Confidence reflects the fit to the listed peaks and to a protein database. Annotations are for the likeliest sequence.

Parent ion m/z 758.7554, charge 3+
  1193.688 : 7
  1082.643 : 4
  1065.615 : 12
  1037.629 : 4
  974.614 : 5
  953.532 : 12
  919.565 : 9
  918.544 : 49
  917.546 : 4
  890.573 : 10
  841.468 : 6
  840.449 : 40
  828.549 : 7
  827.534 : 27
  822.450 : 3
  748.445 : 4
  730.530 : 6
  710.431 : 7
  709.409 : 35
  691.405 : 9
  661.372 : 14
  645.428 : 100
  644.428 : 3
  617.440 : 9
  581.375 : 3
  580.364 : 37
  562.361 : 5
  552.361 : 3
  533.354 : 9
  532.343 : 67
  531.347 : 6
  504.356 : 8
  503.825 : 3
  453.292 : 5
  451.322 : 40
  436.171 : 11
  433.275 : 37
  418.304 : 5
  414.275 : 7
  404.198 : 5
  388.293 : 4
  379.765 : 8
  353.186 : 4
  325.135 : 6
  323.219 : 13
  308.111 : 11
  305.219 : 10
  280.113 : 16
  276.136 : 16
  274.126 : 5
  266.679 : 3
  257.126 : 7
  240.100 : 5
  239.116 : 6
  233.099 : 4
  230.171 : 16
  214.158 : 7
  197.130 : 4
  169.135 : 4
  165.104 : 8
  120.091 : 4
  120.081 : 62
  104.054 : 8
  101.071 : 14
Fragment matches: 451.322 y1 +K[+304.2071]; 580.364 y2 +E; 709.409 y3 +E; 840.449 y4 +M; 953.532 y5 +L; 433.275 b1 +[+304.2071]-Q; 532.343 b2 +V; 645.428 b3 +L; 918.544 b5 +LC[+57.0215]; 1065.615 b6 +F; 257.126 internal-QQ; 276.136 internal-FQ; 101.071 Imm-Q; 104.054 Imm-M; 120.081 Imm-F
Proposed sequence: [+304.2071]-QVLLC[+57.0215]FQQLMEEK[+304.2071]
Conf.: 0.99
Close rivals: none
Mods: a TMTpro tag on the N-terminus, carbamidomethylation on C5 and a TMTpro tag on K13
Elemental formula: C89[13C]14H170N20[15N]4O28S2
Theoretical neutral mass: 2273.2409 Da
Mass error: +1.5 ppm
Bonds covered: 10 of 12
Taxon: Mus musculus
Observed mass: 2273.244 Da
Order not fixed by the main ion series: L4-C5

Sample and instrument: The material is from Mus musculus. The digest was prepared with trypsin. The experiment used Orbitrap Fusion Lumos as its mass spectrometer.